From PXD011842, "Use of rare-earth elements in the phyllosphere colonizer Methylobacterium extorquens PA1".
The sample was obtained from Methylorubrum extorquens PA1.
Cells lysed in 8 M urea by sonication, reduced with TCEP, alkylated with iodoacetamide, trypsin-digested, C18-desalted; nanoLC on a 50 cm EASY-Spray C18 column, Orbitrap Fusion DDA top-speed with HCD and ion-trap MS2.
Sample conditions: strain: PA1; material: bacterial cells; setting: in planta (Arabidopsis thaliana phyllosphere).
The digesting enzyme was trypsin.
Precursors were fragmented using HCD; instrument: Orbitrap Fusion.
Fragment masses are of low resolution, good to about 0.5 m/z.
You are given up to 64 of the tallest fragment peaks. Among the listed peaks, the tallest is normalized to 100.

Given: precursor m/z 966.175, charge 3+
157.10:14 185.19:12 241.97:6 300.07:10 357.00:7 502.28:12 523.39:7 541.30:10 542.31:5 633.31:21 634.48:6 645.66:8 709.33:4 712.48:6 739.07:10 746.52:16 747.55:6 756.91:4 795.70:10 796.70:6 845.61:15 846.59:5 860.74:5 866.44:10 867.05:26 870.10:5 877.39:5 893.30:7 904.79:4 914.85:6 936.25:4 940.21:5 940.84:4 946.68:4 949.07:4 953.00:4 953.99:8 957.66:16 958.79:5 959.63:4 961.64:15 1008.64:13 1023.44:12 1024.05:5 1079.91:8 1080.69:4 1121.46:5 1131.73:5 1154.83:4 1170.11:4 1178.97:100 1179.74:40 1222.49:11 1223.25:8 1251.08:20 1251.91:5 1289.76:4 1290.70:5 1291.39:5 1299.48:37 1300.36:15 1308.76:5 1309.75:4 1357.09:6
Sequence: LADPGSPTLIQDRDGAPALYVLMPMRV [secure]
Modified residues: none
Chemical formula: C128H210N34O38S2
Theoretical neutral mass: 2895.4987 Da
Measured neutral mass: 2895.503 Da
Labelled peaks:
157.10 14 a2
185.19 12 b2
241.97 6 ?
300.07 10 b3
357.00 7 ?
502.28 12 y4
523.39 7 b6-H2O
541.30 10 b6
542.31 5 ?
633.31 21 y5
634.48 6 y5 isotope
645.66 8 ?
709.33 4 y13++
712.48 6 ?
739.07 10 ?
746.52 16 y6
747.55 6 y6 isotope
756.91 4 ?
795.70 10 b16-H2O++
796.70 6 ?
845.61 15 y7
846.59 5 y7 isotope
860.74 5 ?
866.44 10 y24+++
867.05 26 ?
870.10 5 ?
877.39 5 ?
893.30 7 ?
904.79 4 ?
914.85 6 ?
936.25 4 ?
940.21 5 ?
940.84 4 ?
946.68 4 ?
949.07 4 ?
953.00 4 ?
953.99 8 ?
957.66 16 y17-H2O++
958.79 5 ?
959.63 4 ?
961.64 15 ?
1008.64 13 y8
1023.44 12 y18++
1024.05 5 ?
1079.91 8 y19++
1080.69 4 ?
1121.46 5 ?
1131.73 5 ?
1154.83 4 ?
1170.11 4 ?
1178.97 100 y21++
1179.74 40 ?
1222.49 11 y22++
1223.25 8 ?
1251.08 20 y23++
1251.91 5 ?
1289.76 4 y11
1290.70 5 ?
1291.39 5 ?
1299.48 37 y24++
1300.36 15 ?
1308.76 5 ?
1309.75 4 ?
1357.09 6 ?